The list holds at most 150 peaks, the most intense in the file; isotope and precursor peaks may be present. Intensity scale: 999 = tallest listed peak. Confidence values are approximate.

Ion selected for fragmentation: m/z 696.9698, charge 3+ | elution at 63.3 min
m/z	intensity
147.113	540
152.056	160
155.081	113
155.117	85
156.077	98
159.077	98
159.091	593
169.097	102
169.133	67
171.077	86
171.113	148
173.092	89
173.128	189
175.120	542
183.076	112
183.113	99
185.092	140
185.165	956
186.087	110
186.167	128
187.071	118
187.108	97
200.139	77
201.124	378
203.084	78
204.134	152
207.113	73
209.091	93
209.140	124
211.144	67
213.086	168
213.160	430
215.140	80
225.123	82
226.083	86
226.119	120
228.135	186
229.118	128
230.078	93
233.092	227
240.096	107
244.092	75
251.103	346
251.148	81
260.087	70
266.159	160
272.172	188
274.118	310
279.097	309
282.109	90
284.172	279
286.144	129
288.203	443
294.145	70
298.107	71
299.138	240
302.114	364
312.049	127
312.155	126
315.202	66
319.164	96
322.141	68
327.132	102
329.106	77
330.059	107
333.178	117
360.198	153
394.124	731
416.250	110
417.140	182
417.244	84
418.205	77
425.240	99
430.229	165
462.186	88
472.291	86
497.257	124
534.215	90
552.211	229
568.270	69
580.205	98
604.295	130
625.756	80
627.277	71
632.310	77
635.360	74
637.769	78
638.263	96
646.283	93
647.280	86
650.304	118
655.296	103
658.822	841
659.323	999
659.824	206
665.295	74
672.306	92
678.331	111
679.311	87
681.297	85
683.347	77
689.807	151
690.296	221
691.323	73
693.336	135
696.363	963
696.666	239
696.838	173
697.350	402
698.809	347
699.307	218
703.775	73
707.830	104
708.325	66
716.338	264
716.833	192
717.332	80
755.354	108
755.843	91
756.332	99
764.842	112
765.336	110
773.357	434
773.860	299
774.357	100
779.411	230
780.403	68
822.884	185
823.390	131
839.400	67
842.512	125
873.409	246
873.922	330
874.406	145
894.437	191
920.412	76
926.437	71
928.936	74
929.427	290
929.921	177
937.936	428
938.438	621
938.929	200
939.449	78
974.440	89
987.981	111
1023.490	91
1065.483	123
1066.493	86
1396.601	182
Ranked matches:
1. YDDWISGDNEDGSHTIHK, 0.99
PTMs: none
Monoisotopic mass: 2087.8821 Da
Precursor mass error: +2.6 ppm
Intensity explained: 21%
Cleavages seen: 11 of 17
Protein match: Cleft lip and palate transmembrane protein 1 homolog (CELE_R166.2, Q22003)
Taxon: Caenorhabditis elegans
Interpreted peaks:
- 147.113: y1
- 159.091: imm(W)
- 251.103: a2
- 260.087: int(SGD)
- 266.159: y2-H2O
- 279.097: b2
- 284.172: y2
- 394.124: b3
- 417.140: int(DDW)
- 552.211: a4
- 580.205: b4
- 635.360: y5
- 646.283: y12-H2O(2+)
- 655.296: y12(2+)
- 689.807: y13-H2O(2+)
- 690.296: y13-NH3(2+)
- 698.809: y13(2+)
- 699.307: y13(2+) 13C
- 755.354: y14(2+)
- 779.411: y7
- 839.400: y15-H2O(2+)
- 894.437: y8
- 1023.490: y9
- 1396.601: y13

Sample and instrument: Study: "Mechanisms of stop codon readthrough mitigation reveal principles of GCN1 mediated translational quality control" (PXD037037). Organisms in this study: Caenorhabditis elegans and Homo sapiens. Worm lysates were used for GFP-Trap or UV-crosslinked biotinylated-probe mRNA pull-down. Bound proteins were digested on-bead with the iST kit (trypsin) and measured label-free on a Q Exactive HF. enzyme=trypsin. Precursors were fragmented using HCD; instrument: Q Exactive HF.